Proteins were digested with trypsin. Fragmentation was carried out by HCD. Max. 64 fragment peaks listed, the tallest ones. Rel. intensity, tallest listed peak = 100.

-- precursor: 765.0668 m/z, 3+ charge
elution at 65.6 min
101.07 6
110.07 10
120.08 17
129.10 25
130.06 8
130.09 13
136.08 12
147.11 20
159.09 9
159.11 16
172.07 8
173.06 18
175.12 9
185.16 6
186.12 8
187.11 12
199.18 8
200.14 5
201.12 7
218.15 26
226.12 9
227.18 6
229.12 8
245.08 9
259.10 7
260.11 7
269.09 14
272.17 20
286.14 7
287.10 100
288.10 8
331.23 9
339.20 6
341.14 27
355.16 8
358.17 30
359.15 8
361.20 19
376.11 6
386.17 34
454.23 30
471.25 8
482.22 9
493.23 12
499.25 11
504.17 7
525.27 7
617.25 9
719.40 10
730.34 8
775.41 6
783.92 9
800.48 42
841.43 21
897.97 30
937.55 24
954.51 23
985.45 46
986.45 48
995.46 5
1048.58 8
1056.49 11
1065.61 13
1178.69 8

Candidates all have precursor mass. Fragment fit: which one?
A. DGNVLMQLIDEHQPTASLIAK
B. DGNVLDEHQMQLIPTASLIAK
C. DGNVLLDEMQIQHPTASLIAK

Choice C (DGNVLLDEMQIQHPTASLIAK). Totals of matched b and y ions: 11 for A, 10 for B and 16 for C.

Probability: 0.99
Annotation: 101.07 is Imm-Q; 110.07 is Imm-H; 129.10 is y1-H2O; 130.09 is y1-NH3; 147.11 is y1; 172.07 is int GN; 173.06 is b2; 199.18 is int LL-CO; 200.14 is y2-H2O; 201.12 is y2-NH3; 218.15 is y2; 227.18 is int LL; 229.12 is int LD; 245.08 is int DE; 259.10 is a3; 260.11 is int MQ; 269.09 is b3-H2O; 287.10 is b3; 331.23 is y3; 358.17 is a4; 376.11 is int DEM; 386.17 is b4; 471.25 is a5; 482.22 is b5-NH3; 499.25 is b5; 504.17 is int DEMQ; 719.40 is y13(2+); 775.41 is y14-NH3(2+); 783.92 is y14(2+); 800.48 is y8; 841.43 is y15(2+); 897.97 is y16(2+); 937.55 is y9; 954.51 is y17(2+); 1048.58 is y10-NH3; 1065.61 is y10; 1178.69 is y11